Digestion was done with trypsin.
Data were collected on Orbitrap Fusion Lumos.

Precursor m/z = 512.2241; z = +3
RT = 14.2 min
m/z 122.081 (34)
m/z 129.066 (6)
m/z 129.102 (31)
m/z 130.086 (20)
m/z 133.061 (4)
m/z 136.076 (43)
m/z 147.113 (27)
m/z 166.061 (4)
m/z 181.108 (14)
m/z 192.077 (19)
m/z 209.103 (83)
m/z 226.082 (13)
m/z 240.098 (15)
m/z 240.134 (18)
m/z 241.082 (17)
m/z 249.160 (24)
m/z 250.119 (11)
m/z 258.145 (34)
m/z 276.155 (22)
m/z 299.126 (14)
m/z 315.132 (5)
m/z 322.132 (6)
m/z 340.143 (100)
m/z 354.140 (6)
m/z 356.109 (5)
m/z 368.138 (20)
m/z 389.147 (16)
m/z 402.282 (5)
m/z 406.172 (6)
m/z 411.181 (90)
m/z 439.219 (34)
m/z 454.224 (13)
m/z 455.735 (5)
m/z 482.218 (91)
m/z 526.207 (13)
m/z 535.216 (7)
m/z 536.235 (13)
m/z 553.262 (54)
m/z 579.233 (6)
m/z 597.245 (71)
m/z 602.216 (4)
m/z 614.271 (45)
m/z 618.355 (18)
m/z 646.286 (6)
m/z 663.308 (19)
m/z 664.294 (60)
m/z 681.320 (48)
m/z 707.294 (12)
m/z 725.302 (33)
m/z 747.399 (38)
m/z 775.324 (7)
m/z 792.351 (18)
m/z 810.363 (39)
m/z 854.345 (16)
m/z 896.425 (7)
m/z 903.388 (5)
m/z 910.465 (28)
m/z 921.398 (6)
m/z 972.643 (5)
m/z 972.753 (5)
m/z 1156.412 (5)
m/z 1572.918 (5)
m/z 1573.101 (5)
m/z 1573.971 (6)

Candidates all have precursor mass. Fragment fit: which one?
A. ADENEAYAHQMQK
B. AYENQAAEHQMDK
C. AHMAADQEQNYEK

Best fit: C
Matched b and y fragment ions: 2 for A, 1 for B and 14 for C.

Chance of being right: 0.99
Peak annotations:
| m/z | ion |
|---|---|
| 147.113 | y(1) |
| 276.155 | y(2) |
| 439.219 | y(3) |
| 553.262 | y(4) |
| 681.320 | y(5) |
| 810.363 | y(6) |
| 209.103 | b(2) |
| 340.143 | b(3) |
| 411.181 | b(4) |
| 482.218 | b(5) |
| 597.245 | b(6) |
| 299.126 | b(6)++ |
| 725.302 | b(7) |
| 854.345 | b(8) |
| 129.102 | y(1)-H2O |
| 130.086 | y(1)-NH3 |
| 258.145 | y(2)-H2O |
| 536.235 | y(4)-NH3 |
| 663.308 | y(5)-H2O |
| 664.294 | y(5)-NH3 |
| 792.351 | y(6)-H2O |
| 921.398 | y(7)-NH3 |
| 322.132 | b(3)-H2O |
| 579.233 | b(6)-H2O |
| 707.294 | b(7)-H2O |
| 181.108 | a(2) |
| 454.224 | a(5) |
| 315.132 | internal ADQ |
| 389.147 | internal MAAD |
| 406.172 | internal QNY |
| 535.216 | internal EQNY |
| 136.076 | Imm-Y |